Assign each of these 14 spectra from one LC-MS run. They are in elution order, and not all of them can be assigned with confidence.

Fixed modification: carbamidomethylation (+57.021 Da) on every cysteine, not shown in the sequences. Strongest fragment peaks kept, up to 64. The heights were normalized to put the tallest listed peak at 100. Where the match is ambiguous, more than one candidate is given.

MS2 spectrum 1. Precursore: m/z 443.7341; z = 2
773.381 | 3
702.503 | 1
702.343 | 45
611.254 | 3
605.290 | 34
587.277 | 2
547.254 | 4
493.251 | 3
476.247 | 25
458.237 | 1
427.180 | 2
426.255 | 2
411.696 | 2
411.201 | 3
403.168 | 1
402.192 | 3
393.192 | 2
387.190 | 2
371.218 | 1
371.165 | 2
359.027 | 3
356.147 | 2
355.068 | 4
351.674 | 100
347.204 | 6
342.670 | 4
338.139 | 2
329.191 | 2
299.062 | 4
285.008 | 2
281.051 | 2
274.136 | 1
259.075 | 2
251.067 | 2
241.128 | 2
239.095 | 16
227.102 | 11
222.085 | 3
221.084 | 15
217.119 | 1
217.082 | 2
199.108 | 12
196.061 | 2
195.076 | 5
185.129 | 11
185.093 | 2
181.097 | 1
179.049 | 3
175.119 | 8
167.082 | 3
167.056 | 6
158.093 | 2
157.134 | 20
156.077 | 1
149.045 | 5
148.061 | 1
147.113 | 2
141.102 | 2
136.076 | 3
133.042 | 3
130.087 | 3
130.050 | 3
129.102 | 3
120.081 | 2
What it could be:
#1 LAPEEATR	good, 95%
Fragment assignments: [(175.119, "y1+"), (347.204, "y3+"), (476.247, "y4+"), (605.290, "y5+"), (702.343, "y6+"), (351.674, "y6++"), (773.381, "y7+"), (387.190, "y7++"), (185.129, "b2+"), (158.093, "y1-NH3+"), (329.191, "y3-H2O+"), (458.237, "y4-H2O+"), (587.277, "y5-H2O+"), (342.670, "y6-H2O++"), (157.134, "a2+"), (199.108, "int PE-CO"), (227.102, "int PE"), (356.147, "int PEE"), (427.180, "int APEE")]

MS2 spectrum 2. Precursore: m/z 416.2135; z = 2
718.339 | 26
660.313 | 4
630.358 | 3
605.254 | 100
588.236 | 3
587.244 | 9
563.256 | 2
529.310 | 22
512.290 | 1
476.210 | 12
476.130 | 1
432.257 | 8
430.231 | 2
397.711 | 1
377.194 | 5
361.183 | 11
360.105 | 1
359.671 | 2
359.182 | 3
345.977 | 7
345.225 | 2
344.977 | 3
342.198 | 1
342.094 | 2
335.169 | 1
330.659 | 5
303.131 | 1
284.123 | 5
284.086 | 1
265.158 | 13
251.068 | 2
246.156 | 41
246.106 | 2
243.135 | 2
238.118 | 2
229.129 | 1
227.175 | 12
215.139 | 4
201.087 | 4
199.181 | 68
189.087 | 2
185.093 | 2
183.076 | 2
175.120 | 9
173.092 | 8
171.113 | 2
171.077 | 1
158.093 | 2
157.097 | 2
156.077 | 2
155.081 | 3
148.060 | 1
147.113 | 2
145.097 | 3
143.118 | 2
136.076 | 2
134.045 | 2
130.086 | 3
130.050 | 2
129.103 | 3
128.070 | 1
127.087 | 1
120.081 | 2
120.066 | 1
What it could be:
#1 ILEDEGR	speculative, 35%
#2 LIEDEGR	speculative, 35%
I/L variants: identical fragment masses.
Fragment assignments (top candidate): [(175.120, "y1+"), (361.183, "y3+"), (476.210, "y4+"), (605.254, "y5+"), (303.131, "y5++"), (718.339, "y6+"), (359.671, "y6++"), (227.175, "b2+"), (158.093, "y1-NH3+"), (587.244, "y5-H2O+"), (199.181, "a2+"), (215.139, "int LE-CO"), (243.135, "int LE")]

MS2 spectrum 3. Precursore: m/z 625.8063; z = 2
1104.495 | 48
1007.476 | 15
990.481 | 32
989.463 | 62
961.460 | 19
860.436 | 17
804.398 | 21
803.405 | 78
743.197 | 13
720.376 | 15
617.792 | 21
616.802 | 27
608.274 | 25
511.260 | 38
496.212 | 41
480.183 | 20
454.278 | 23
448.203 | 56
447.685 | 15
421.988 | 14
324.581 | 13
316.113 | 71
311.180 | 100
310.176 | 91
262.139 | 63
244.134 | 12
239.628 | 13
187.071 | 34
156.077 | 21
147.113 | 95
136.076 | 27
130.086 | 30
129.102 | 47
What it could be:
#1 RSPIYADGEDK	good, 95%
Fragment assignments: [(147.113, "y1+"), (262.139, "y2+"), (448.203, "y4+"), (1007.476, "y9+"), (454.278, "b4+"), (803.405, "b7+"), (860.436, "b8+"), (989.463, "b9+"), (1104.495, "b10+"), (129.102, "y1-H2O+"), (130.086, "y1-NH3+"), (616.802, "precursor-H2O++"), (187.071, "int AD"), (136.076, "imm. Y")]

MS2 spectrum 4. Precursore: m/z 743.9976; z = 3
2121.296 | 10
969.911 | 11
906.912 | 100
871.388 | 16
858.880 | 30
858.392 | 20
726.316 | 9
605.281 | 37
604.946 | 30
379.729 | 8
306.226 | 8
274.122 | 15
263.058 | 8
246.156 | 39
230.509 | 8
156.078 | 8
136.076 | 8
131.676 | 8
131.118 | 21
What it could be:
#1 LCGSPPDNVGSLYHEDQDAR	good, 90%
Fragment assignments: [(246.156, "y2+"), (858.392, "y15++"), (906.912, "y16++"), (274.122, "b2+"), (871.388, "b16++"), (136.076, "imm. Y")]

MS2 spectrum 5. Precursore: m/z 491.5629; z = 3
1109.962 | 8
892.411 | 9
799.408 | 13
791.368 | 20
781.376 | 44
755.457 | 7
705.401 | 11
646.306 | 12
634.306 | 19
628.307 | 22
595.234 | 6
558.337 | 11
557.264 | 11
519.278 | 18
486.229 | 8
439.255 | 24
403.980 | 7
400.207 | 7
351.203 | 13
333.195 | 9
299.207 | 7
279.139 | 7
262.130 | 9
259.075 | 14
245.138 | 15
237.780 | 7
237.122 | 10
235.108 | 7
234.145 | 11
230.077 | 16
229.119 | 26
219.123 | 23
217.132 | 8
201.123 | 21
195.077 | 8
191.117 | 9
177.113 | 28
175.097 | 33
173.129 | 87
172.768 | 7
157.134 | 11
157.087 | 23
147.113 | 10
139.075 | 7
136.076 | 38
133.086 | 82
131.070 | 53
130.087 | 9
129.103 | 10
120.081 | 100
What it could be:
#1 QSAFFTYAAHDSK	good, 95%
Fragment assignments: [(147.113, "y1+"), (234.145, "y2+"), (486.229, "y4+"), (557.264, "y5+"), (279.139, "y5++"), (628.307, "y6+"), (791.368, "y7+"), (892.411, "y8+"), (129.103, "y1-H2O+"), (130.087, "y1-NH3+"), (235.108, "y4-NH3++"), (120.081, "imm. F"), (136.076, "imm. Y")]

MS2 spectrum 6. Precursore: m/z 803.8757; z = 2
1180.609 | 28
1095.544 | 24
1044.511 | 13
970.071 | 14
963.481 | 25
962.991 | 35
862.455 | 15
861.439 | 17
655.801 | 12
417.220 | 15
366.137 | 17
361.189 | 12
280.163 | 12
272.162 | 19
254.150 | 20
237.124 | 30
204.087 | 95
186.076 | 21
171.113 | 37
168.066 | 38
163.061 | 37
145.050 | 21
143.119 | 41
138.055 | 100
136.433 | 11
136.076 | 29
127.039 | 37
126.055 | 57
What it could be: unknown

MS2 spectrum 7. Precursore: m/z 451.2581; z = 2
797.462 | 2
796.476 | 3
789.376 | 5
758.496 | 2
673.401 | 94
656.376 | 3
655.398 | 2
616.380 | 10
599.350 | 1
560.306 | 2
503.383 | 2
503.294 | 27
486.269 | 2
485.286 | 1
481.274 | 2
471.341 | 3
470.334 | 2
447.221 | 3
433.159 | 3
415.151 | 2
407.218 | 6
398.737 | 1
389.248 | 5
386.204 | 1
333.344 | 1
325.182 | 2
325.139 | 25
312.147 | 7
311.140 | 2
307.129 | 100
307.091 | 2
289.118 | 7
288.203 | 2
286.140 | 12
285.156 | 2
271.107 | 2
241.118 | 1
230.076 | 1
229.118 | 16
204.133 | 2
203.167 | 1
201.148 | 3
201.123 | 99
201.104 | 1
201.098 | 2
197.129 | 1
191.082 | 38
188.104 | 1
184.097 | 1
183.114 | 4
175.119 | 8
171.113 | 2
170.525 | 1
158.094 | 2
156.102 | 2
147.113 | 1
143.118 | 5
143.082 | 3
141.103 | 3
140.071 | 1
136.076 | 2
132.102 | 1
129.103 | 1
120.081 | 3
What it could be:
#1 DLGLNTIR	good, 95%
Fragment assignments: [(175.119, "y1+"), (288.203, "y2+"), (389.248, "y3+"), (503.294, "y4+"), (616.380, "y5+"), (673.401, "y6+"), (229.118, "b2+"), (286.140, "b3+"), (158.094, "y1-NH3+"), (485.286, "y4-H2O+"), (486.269, "y4-NH3+"), (599.350, "y5-NH3+"), (655.398, "y6-H2O+"), (656.376, "y6-NH3+"), (201.123, "a2+"), (143.118, "int LG-CO"), (171.113, "int LG"), (285.156, "int GLN"), (386.204, "int GLNT")]

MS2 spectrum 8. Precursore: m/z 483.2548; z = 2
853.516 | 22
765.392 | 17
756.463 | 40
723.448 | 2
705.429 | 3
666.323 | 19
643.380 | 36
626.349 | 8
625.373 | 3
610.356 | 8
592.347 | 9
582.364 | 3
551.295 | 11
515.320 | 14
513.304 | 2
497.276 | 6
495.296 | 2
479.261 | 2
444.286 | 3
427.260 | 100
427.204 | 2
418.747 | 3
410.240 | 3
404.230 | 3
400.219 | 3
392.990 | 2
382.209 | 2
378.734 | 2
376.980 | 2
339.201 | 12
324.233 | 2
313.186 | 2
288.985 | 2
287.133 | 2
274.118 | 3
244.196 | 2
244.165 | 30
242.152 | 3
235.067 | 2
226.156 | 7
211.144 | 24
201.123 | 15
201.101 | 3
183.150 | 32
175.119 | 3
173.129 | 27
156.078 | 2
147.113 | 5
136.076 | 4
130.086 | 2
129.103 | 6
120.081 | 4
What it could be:
#1 SLVDFSAAR	fair, 80%
Fragment assignments: [(175.119, "y1+"), (404.230, "y4+"), (551.295, "y5+"), (666.323, "y6+"), (765.392, "y7+"), (201.123, "b2+"), (173.129, "a2+"), (120.081, "imm. F")]
Looks chimeric with: LPLQASLPK, 2+, precursor 483.80. Ions: y1+ 147.113, b2+ 211.144, y2+ 244.165, y4+ 444.286, y5+ 515.320, b6+ 610.356, y6+ 643.380, y7+ 756.463, y8+ 853.516

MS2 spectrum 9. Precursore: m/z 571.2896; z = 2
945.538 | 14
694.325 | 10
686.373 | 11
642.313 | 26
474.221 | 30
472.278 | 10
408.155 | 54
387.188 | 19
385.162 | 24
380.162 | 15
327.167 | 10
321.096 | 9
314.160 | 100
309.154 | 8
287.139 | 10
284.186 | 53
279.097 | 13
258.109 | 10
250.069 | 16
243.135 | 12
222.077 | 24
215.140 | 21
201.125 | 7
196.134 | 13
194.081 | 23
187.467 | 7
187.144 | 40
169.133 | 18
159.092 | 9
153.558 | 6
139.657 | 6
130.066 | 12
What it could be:
#1 TLGDIPAPTQE	good, 85%
Fragment assignments: [(474.221, "y4+"), (642.313, "y6+"), (215.140, "b2+"), (387.188, "b4+"), (258.109, "y2-H2O+"), (187.144, "a2+"), (309.154, "int PTQ-H2O"), (327.167, "int PTQ")]

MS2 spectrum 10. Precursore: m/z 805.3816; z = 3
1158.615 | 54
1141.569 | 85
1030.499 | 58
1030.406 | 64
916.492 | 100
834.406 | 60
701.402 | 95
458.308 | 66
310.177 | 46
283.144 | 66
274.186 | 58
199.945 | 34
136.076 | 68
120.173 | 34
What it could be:
#1 YFGTCSDQALLQNSQNEAIVR	good, 90%
Fragment assignments: [(274.186, "y2+"), (458.308, "y4+"), (701.402, "y6+"), (916.492, "y8+"), (1158.615, "y10+"), (1030.406, "b9+"), (1141.569, "y10-NH3+"), (283.144, "a2+"), (136.076, "imm. Y")]

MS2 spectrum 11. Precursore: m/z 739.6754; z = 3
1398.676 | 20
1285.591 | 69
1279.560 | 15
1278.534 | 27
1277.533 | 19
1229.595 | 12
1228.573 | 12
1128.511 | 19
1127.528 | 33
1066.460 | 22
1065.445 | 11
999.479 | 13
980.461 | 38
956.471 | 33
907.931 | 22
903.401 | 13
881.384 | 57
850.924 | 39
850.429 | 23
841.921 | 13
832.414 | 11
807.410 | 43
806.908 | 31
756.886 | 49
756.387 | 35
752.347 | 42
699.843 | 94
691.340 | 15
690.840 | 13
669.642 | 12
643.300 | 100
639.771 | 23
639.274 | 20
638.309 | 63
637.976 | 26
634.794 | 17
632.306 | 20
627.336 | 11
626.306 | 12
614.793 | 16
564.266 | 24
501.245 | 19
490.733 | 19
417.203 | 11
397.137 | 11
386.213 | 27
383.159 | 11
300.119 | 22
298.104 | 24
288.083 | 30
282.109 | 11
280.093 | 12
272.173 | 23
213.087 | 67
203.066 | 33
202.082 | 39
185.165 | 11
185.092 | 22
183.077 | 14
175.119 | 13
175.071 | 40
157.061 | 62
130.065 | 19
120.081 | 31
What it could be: unassigned

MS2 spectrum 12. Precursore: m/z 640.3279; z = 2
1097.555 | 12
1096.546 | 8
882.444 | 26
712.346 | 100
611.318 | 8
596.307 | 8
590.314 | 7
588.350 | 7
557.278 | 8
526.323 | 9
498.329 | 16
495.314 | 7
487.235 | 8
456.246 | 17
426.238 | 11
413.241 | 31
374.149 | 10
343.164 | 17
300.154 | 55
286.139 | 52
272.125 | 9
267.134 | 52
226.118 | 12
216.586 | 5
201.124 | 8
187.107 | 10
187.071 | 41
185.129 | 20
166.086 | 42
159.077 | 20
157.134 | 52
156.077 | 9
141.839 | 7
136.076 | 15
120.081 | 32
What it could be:
#1 DAVVGTAGQTLTF	fair, 75%
Fragment assignments: [(166.086, "y1+"), (267.134, "y2+"), (187.071, "b2+"), (286.139, "b3+"), (596.307, "b7-H2O+"), (882.444, "b10-H2O+"), (1096.546, "b12-H2O+"), (1097.555, "b12-NH3+"), (159.077, "a2+"), (120.081, "imm. F")]

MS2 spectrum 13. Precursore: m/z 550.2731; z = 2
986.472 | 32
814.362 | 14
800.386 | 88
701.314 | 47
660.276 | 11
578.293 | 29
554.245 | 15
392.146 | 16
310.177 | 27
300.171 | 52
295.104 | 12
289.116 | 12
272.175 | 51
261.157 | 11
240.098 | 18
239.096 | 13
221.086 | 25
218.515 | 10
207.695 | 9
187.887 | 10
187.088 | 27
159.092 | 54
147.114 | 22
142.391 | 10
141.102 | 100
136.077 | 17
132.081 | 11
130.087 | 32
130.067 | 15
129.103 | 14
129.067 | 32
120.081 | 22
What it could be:
#1 IWVFDYEK	good, 90%
Fragment assignments: [(147.114, "y1+"), (554.245, "y4+"), (701.314, "y5+"), (800.386, "y6+"), (986.472, "y7+"), (300.171, "b2+"), (129.103, "y1-H2O+"), (130.087, "y1-NH3+"), (272.175, "a2+"), (120.081, "imm. F"), (136.077, "imm. Y"), (159.092, "imm. W")]

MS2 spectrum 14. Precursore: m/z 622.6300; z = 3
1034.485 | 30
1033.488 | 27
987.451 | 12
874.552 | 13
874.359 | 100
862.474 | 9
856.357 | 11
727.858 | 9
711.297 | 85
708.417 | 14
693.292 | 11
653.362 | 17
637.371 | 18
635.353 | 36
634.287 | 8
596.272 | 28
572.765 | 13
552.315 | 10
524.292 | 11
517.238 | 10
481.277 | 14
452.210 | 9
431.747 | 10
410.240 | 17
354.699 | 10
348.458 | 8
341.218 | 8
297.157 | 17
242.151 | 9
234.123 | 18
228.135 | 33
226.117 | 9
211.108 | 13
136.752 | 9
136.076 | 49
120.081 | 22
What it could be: no confident match

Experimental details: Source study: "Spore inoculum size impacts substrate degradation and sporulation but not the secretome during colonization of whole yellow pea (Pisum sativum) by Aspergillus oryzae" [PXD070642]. Species in the dataset: Lathyrus oleraceus and Aspergillus oryzae RIB40. Conditions of this sample: material: aqueous extract of colonized pea; time: 7 days; medium: whole yellow pea (solid-state fermentation). Cleaved with trypsin. Mass spectrometer: Orbitrap Exploris 480.